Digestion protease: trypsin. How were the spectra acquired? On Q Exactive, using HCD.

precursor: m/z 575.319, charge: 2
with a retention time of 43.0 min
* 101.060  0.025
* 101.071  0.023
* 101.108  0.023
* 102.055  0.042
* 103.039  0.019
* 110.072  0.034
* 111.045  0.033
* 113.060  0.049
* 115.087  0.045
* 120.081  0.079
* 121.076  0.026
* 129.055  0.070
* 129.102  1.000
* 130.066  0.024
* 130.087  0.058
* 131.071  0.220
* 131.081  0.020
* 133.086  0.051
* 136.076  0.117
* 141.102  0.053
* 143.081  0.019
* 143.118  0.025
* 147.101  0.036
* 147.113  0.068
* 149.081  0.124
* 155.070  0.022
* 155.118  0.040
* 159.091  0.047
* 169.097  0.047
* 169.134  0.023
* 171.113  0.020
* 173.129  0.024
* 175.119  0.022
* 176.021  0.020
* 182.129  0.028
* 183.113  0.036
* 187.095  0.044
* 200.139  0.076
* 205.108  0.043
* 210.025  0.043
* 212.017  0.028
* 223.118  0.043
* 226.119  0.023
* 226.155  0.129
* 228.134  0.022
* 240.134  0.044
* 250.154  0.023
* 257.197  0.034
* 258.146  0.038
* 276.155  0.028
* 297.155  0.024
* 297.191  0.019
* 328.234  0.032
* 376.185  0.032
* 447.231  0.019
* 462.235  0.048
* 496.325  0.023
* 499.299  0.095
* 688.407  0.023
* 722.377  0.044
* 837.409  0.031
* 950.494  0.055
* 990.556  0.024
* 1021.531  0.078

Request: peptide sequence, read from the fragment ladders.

The precursor at m/z 575.319, charge 2+, has a neutral mass of 1148.623 Da.

The y series is read from the C-terminus and starts from water plus a proton (19.018):
y1 147.113: +128.095 = K
y2 276.155: +129.042 = E
y3 462.235: +186.080 = W
y5 722.377: +260.142 = a gap (could be F + L/I, in either order)
y6 837.409: +115.032 = D
y7 950.494: +113.085 = L/I
y8 1021.531: +71.037 = A
Interval from the last y ion to the full peptide (MH+): 128.10 = K

Start at 1.007 (a proton) and follow the b series from the N-terminus:
b2 200.139: +199.132 = a gap (could be A + K, in either order)
b? 688.407: +488.268 = residues not identified by this step
Mass difference, last b ion to MH+ minus H2O: 443.21 = residues not identified by this step

The steps fix KALD[260.142 Da]WEK, where a mass stands for residues that they leave open. L stands for leucine or isoleucine, which have the same mass.

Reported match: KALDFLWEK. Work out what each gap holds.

Gap 260.142 -> FL (260.152)
Peptide mass: 1148.623 Da (calculated).

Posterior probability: 0.99
Identified fragments: 101.11 -> a1 | 102.06 -> imm E | 120.08 -> imm F | 129.10 -> y1-18 | 130.09 -> y1-17 | 147.11 -> y1 | 159.09 -> imm W | 182.13 -> b2-18 | 183.11 -> b2-17 | 200.14 -> b2 | 258.15 -> y2-18 | 276.16 -> y2 | 376.19 -> int LDF | 462.24 -> y3 | 688.41 -> b6 | 722.38 -> y5 | 837.41 -> y6 | 950.49 -> y7 | 1021.53 -> y8